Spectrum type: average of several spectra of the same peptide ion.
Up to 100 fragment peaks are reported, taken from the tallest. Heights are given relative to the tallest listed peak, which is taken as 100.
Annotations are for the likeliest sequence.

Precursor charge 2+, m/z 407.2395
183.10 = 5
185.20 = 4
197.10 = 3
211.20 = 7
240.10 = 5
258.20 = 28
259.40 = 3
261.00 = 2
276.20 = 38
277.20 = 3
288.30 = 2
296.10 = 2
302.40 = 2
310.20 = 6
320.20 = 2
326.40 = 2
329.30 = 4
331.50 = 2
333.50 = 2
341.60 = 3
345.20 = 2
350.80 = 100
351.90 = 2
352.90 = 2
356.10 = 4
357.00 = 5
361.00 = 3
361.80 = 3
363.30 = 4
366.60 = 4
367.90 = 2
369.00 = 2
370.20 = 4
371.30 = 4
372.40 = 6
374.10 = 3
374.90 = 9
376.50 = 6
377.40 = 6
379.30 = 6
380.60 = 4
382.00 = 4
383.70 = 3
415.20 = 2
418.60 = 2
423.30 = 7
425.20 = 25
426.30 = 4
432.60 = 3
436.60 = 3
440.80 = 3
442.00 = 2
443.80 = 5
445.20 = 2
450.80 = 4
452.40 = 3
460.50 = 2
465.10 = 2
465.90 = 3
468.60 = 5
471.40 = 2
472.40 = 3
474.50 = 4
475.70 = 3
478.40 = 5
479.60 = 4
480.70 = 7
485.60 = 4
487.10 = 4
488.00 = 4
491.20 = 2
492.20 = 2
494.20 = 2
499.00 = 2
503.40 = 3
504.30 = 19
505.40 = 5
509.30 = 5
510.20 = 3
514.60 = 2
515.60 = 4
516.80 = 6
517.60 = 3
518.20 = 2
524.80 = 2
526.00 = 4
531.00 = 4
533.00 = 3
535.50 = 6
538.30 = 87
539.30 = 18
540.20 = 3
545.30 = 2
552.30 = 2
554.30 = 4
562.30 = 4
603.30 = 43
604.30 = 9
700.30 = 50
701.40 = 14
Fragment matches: 276.20 is y2 +EK, 504.30 is y4 +ID, 603.30 is y5 +V, 700.30 is y6 +P, 350.80 is y6^2, 211.20 is b2 +IP, 310.20 is b3 +V, 423.30 is b4 +I, 538.30 is b5 +D, 258.20 is y2-H2O, 183.10 is a2, 505.40 is y4 13C, 539.30 is b5 13C, 604.30 is y5 13C, 701.40 is y6 13C
Ranking:
1. IPVIDEK [good, 95%]
Molecular formula: C37H64N8O12
Calculated monoisotopic mass: 812.4644 Da
Bond coverage: 5 of 6
Order not fixed by the main ion series: E6-K7

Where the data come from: Organism of origin: Escherichia coli. Fragment ions were generated by CID. Fragments were measured at unit resolution, so match them within 0.5 m/z.